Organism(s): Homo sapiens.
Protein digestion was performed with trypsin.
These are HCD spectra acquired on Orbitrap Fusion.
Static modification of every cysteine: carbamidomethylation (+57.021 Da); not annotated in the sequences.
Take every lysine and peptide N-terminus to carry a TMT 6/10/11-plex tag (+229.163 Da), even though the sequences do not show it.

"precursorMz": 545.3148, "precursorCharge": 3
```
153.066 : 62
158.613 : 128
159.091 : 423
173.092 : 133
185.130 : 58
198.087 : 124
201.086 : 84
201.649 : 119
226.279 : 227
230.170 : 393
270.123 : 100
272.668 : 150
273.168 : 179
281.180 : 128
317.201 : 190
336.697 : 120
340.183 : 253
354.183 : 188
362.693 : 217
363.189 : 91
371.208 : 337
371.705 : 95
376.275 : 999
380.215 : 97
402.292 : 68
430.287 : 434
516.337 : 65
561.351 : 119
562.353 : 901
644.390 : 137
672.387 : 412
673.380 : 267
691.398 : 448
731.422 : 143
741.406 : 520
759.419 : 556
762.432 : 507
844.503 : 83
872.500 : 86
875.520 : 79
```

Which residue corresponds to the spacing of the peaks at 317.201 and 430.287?
Subtraction gives 113.086, which matches the residue mass of leucine or isoleucine (L/I) (113.084).

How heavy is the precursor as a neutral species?
1632.923 Da; that is (m/z − 1.00728) times 3.

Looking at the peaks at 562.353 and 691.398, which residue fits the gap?
A residue mass of 129.043, that of glutamate (E), matches the observed gap of 129.045.

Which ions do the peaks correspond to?
y1 +K 376.28, y2 +W 562.35, y3 +E 691.40, y4 +A 762.43, y5 +L 875.52, b1 +S 317.20, b2 +L 430.29, b4 +NQ 672.39, b5 +S 759.42, b6 +L 872.50, y2-NH3^2+ 273.17, y3-H2O 673.38, b5-H2O 741.41, a2 402.29, a3 516.34, a4 644.39, a5 731.42, a6 844.50, internal AE-CO 173.09, internal LA 185.13, internal AE 201.09, imm. W 159.09, cleaved tag 230.17

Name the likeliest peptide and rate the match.
* SLNQSLAEWK, 0.99

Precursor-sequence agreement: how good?
By calculation the m/z is 545.3153, which means an error of -0.9 ppm.

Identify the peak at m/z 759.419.
The ion b5 accounts for m/z 759.419: the first 5 residues (SLNQS), charge 1+.

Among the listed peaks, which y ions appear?
y1, y2, y3, y4 and y5.